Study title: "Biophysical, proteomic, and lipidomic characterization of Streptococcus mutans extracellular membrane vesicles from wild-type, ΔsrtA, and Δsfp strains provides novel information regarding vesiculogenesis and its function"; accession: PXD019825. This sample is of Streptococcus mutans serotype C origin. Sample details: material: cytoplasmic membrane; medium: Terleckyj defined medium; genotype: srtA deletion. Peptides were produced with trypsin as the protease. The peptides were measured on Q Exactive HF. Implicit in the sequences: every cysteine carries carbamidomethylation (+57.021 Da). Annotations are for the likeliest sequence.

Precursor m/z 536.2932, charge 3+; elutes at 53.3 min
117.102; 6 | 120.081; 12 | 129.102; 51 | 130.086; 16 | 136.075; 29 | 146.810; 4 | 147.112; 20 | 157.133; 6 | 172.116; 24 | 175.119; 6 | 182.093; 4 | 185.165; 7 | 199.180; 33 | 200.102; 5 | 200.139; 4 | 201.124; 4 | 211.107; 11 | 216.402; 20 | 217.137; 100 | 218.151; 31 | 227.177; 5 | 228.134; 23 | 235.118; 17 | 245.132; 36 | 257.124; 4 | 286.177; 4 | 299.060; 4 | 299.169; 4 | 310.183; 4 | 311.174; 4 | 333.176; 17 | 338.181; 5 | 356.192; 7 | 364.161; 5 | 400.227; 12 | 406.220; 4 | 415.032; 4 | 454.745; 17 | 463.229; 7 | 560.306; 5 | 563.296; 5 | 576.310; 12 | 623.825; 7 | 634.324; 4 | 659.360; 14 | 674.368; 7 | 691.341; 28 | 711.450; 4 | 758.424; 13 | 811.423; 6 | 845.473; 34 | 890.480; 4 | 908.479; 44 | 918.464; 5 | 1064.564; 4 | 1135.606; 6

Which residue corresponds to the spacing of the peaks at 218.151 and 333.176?
The observed gap, 115.025, agrees with the residue mass of asparagine (N) with deamidation, 115.027.

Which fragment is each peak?
147.112 y_1 +K
218.151 y_2 +A
333.176 y_3 +N[Deamidated]
674.368 y_6 +EVL
811.423 y_7 +H
406.220 y_7^2
908.479 y_8 +P
454.745 y_8^2
1064.564 y_10 +GV
1135.606 y_11 +A
245.132 b_2 +ML
129.102 y_1-H2O
130.086 y_1-NH3
200.139 y_2-H2O
201.124 y_2-NH3
890.480 y_8-H2O
623.825 y_12-NH3^2
217.137 a_2
200.102 int(QA)
228.134 int(VQ)
235.118 int(PH)
257.124 int(QAG)
299.169 int(VQA)
356.192 int(VQAG)
364.161 int(PHE)
463.229 int(VPHE)
576.310 int(PHEVL)
691.341 int(PHEVLN[Deamidated])

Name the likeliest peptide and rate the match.
MLVQAGVPHEVLN[Deamidated]AK - firm

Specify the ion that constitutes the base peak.
It is a_2 at m/z 217.137: the first 2 residues (ML), charge 1+, minus CO.

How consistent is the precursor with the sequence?
The error is +1.8 ppm relative to the theoretical m/z of 536.2922.